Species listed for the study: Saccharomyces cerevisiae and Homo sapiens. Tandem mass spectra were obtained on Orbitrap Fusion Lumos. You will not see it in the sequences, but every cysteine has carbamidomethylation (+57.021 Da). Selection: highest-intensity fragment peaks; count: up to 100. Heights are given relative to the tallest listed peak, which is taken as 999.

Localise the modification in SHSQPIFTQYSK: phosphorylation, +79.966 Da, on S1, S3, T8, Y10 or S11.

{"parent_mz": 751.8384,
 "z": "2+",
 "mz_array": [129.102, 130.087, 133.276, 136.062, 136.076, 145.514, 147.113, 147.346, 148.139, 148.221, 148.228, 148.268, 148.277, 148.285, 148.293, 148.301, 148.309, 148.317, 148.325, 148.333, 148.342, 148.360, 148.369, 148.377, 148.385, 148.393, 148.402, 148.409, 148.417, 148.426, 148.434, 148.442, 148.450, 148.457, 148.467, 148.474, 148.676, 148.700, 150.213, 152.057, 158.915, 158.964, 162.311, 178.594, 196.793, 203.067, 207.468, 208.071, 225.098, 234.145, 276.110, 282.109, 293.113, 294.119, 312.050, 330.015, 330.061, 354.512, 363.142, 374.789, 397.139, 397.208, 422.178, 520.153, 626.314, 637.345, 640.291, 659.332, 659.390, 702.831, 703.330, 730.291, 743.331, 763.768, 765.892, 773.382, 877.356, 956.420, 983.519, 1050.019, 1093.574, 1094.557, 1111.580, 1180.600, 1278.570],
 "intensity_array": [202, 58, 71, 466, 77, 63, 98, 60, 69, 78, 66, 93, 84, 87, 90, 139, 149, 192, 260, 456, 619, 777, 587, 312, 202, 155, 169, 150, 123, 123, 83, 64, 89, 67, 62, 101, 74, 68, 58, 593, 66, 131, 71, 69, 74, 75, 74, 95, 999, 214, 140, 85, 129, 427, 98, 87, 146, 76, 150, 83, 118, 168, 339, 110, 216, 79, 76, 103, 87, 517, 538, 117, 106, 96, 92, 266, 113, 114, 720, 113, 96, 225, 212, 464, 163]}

When tested against b2 at 225.098 and y10 at 1278.570, the placement at S3 holds and the placement at S1 does not. y5 at 626.314, y6 at 773.382 and y8 at 983.519 can be explained by S3 but not by T8. y5 at 626.314, y6 at 773.382 and y8 at 983.519 can be explained by S3 but not by Y10. The modified site is S3, giving SHS[+79.9663]QPIFTQYSK.

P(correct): 0.99
Labelled peaks:
b2: 225.10
y8: 983.52
y10-H3PO4: 1180.60
b3-H3PO4: 294.12
b4-H3PO4: 422.18
y6: 773.38
y9-NH3: 1094.56
y5: 626.31
y2: 234.15
y9: 1111.58
y1-H2O: 129.10
y3: 397.21
y10: 1278.57
b6: 730.29
b7: 877.36
b4: 520.15
p-NH3^2: 743.33
y11-H3PO4^2: 659.33
y1: 147.11
y9-H2O: 1093.57
immonium Y: 136.08
y1-NH3: 130.09